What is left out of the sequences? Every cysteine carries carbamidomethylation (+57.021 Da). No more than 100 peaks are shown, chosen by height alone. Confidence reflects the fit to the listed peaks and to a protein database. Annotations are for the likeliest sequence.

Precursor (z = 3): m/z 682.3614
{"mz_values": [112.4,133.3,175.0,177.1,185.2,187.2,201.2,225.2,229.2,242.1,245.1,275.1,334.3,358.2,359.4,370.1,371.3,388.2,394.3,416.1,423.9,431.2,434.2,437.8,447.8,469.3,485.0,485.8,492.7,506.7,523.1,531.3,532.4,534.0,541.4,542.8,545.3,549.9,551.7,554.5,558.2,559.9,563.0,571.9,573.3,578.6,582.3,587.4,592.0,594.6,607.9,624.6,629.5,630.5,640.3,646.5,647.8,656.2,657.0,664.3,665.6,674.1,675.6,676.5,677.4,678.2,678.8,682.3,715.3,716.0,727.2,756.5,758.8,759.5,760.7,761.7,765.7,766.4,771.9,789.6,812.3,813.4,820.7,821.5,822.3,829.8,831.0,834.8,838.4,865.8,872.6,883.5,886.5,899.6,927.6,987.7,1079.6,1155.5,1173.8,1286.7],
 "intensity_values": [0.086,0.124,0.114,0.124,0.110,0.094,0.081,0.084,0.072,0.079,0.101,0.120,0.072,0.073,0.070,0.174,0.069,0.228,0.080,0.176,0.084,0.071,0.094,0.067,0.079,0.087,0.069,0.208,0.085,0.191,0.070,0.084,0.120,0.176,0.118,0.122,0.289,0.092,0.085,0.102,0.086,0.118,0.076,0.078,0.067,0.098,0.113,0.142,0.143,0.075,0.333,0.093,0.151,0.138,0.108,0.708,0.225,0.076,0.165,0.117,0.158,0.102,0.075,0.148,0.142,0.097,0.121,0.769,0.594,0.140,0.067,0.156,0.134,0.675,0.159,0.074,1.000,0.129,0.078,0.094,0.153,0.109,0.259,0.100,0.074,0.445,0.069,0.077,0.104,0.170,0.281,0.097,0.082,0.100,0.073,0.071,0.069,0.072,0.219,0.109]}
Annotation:
175.0 y1 +R
545.3 y4 +ELQ
646.5 y5 +T
759.5 y6 +L
872.6 y7 +I
607.9 y10(2+) +RDA
664.3 y11(2+) +I
715.3 y12(2+) +T
765.7 y13(2+) +T
829.8 y14(2+) +Q
886.5 y15(2+) +L
275.1 b2 +(+27.99)-MD
388.2 b3 +L
987.7 b8
551.7 b9(2+) +D
1173.8 b10 +A
587.4 b10(2+)
1286.7 b11 +I
370.1 b3-18
1155.5 b10-18
676.5 p-18(3+)
760.7 y6 iso1
Peptide call: (+27.99)-MDLQTTIRDAILTELQR - 70%
Neutral mass: 2044.062 Da

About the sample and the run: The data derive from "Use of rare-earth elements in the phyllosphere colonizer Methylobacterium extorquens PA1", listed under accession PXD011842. Taxon: Methylorubrum extorquens PA1. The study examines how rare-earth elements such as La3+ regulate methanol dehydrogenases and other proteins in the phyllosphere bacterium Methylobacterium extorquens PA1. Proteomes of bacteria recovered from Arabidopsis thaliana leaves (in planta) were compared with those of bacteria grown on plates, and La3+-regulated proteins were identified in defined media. Recorded for this sample: strain: PA1; material: bacterial cells. The protein sample was treated with trypsin for digestion. Which instrument and fragmentation? Orbitrap Fusion and HCD. Fragments were measured at unit resolution, so match them within 0.5 m/z.